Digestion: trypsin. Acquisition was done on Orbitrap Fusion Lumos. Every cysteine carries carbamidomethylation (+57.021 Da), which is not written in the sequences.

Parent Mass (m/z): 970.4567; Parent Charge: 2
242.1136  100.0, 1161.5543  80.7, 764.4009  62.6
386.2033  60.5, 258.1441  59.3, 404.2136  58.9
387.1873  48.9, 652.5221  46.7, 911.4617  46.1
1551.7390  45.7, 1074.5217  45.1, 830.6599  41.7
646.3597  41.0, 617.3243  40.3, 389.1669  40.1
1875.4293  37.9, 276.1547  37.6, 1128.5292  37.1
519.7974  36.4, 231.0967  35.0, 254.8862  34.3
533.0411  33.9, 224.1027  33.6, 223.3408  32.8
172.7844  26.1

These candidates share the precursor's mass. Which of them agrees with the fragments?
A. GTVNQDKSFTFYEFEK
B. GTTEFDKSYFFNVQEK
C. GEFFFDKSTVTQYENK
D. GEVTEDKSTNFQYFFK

(B)

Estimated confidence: very high, 99%
Peak annotations: 276.1547 is y2, 404.2136 is y3, 617.3243 is y5, 911.4617 is y7, 1074.5217 is y8, 1161.5543 is y9, 1551.7390 is y12, 389.1669 is b4, 258.1441 is y2-H2O, 386.2033 is y3-H2O, 387.1873 is y3-NH3, 242.1136 is b3-H2O, 231.0967 is int(TE)